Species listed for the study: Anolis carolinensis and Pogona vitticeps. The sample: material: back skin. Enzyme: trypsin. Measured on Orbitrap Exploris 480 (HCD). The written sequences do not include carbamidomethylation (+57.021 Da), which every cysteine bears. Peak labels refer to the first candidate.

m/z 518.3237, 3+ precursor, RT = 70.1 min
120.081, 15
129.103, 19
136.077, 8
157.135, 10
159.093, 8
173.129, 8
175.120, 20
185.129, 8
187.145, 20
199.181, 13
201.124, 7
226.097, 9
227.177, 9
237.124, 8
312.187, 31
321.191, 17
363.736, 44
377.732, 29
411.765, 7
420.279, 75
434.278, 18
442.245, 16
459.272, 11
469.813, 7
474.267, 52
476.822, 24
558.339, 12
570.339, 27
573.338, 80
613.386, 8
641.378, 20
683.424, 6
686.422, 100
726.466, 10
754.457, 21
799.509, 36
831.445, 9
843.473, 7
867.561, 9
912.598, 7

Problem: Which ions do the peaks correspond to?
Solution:
internal AL-CO	157.135
y1	175.120
internal AL	185.129
internal LI-CO	199.181
internal LI	227.177
b6-H2O^2	312.187
b6^2	321.191
b7^2	377.732
b8^2	434.278
b4	442.245
y4	474.267
b5	570.339
y5	573.338
b6	641.378
y6	686.422
a7	726.466
b7	754.457
y7	799.509
y8	912.598

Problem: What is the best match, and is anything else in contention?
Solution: REGVKALILVGLER, 99%

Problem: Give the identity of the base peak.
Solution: Assignment for m/z 686.422: y6, i.e. the last 6 residues (LVGLER), charge 1+.